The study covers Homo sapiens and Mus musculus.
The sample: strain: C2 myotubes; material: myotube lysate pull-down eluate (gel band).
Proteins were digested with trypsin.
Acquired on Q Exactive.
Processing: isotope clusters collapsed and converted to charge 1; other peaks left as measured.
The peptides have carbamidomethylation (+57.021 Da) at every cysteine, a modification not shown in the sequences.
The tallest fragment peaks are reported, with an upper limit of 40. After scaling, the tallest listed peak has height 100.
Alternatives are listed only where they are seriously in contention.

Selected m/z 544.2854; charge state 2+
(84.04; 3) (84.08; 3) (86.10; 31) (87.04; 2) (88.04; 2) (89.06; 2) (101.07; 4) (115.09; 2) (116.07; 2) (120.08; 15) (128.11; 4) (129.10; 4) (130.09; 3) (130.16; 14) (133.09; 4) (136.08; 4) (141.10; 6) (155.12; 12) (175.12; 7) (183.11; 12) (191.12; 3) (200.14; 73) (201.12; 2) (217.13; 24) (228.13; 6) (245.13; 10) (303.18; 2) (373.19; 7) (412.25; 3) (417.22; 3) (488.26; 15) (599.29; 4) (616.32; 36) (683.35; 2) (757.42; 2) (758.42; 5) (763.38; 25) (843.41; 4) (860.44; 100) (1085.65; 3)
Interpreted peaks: y(1) +R (175.12), y(2) +Q (303.18), y(3) +N (417.22), y(4) +A (488.26), y(5) +Q (616.32), y(6) +F (763.38), y(7) +P (860.44), b(2) +NI (228.13), y(5)-NH3 (599.29), y(7)-NH3 (843.41), a(2) (200.14), int PF-CO (217.13), int PF (245.13), int PFQ (373.19), immonium Q-NH3 (84.04), immonium L/I (86.10), immonium Q (101.07), immonium F (120.08)
Possible sequences:
  NIPFQANQR	0.99
Mods: none
Monoisotopic mass: 1086.5570 Da
Mass error: -0.7 ppm
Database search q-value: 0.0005
From protein: Probable RNA-binding protein 19 (Rbm19, Q8R3C6)
Observed mass: 1086.556 Da
Order taken from the database: N1-I2